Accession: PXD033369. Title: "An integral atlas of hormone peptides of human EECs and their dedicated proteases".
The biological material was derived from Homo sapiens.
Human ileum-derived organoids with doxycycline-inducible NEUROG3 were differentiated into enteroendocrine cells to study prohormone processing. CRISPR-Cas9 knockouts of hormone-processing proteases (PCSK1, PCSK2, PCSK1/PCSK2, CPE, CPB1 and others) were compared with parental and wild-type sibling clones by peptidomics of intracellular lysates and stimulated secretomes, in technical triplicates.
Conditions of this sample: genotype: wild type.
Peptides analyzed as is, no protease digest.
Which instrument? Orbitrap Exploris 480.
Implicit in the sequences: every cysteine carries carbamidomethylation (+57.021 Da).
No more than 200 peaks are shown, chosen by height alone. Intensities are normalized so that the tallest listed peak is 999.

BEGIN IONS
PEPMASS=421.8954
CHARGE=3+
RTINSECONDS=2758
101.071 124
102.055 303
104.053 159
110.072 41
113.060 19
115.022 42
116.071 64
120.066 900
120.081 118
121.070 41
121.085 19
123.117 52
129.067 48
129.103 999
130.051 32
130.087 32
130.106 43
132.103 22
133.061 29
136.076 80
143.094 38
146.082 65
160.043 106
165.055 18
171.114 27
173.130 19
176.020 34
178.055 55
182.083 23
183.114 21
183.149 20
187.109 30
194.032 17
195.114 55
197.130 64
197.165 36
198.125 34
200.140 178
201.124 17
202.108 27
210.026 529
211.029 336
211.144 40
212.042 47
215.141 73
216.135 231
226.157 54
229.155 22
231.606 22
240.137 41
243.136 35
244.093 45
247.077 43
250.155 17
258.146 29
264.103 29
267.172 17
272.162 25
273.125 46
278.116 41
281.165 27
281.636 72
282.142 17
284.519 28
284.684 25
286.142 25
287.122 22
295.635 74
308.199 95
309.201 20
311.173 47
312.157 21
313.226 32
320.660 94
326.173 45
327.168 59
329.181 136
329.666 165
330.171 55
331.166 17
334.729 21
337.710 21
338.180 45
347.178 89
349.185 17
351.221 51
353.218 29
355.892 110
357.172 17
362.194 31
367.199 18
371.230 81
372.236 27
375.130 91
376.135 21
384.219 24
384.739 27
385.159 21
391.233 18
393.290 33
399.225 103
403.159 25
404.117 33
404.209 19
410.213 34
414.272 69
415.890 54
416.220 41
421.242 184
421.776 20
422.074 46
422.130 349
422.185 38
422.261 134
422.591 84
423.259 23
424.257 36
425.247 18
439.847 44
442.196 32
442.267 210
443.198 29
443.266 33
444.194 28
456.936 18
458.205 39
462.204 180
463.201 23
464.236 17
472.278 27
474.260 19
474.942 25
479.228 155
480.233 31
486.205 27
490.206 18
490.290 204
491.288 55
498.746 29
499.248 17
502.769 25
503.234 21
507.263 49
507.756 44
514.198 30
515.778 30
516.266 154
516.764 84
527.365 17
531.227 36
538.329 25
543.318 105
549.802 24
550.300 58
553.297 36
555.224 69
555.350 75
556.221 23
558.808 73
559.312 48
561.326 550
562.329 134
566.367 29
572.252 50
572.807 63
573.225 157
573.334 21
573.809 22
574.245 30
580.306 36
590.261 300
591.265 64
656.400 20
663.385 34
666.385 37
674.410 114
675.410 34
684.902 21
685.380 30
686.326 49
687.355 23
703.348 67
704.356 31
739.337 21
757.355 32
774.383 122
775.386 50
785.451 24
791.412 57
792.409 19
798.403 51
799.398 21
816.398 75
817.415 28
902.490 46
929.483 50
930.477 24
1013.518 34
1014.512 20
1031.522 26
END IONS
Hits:
1. SKMDQLAKELT (confidence 0.99)
PTMs: none; Molecular formula: C53H94N14O19S; Calculated monoisotopic mass: 1262.6540 Da; Matched intensity: 43%; Bonds covered: 9 of 10; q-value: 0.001; Organism: Homo sapiens; Measured neutral mass: 1262.664 Da
Ion assignments: 101.071 -> immonium Q, 102.055 -> y1-H2O+, 104.053 -> immonium M, 120.066 -> y1+, 121.070 -> y1+ M+1, 198.125 -> b2-H2O+, 200.140 -> int. AK, 215.141 -> y2-H2O+, 216.135 -> b2+, 231.606 -> b4++, 240.137 -> int. KE-H2O, 243.136 -> int. EL, 244.093 -> int. DQ, 247.077 -> int. MD, 258.146 -> int. KE, 272.162 -> y5-H2O++, 281.165 -> y5++, 287.122 -> b5-NH3++, 295.635 -> b5++, 311.173 -> int. AKE-H2O, 313.226 -> int. LAK, 329.181 -> int. AKE, 337.710 -> y6++, 347.178 -> b3+, 353.218 -> int. KEL-H2O, 362.194 -> y3+, 371.230 -> int. KEL, 372.236 -> int. KEL M+1, 415.890 -> parent-H2O+++, 442.267 -> int. LAKE, 443.266 -> int. LAKE M+1, 444.194 -> b4-H2O+, 462.204 -> b4+, 472.278 -> y4-H2O+, 490.290 -> y4+, 503.234 -> int. KMDQ, 507.263 -> b9-H2O++, 507.756 -> b9-NH3++, 516.266 -> b9++, 516.764 -> b9++ M+1, 543.318 -> y5-H2O+, 561.326 -> y5+, 562.329 -> y5+ M+1, 572.252 -> b5-H2O+, 572.807 -> b10++, 580.306 -> y10-NH3++, 590.261 -> b5+, 591.265 -> b5+ M+1, 656.400 -> y6-H2O+, 674.410 -> y6+, 675.410 -> y6+ M+1, 686.326 -> b6-NH3+, 703.348 -> b6+, 704.356 -> b6+ M+1, 757.355 -> b7-NH3+, 774.383 -> b7+, 775.386 -> b7+ M+1, 785.451 -> y7-NH3+, 902.490 -> b8+, 1013.518 -> b9-H2O+, 1031.522 -> b9+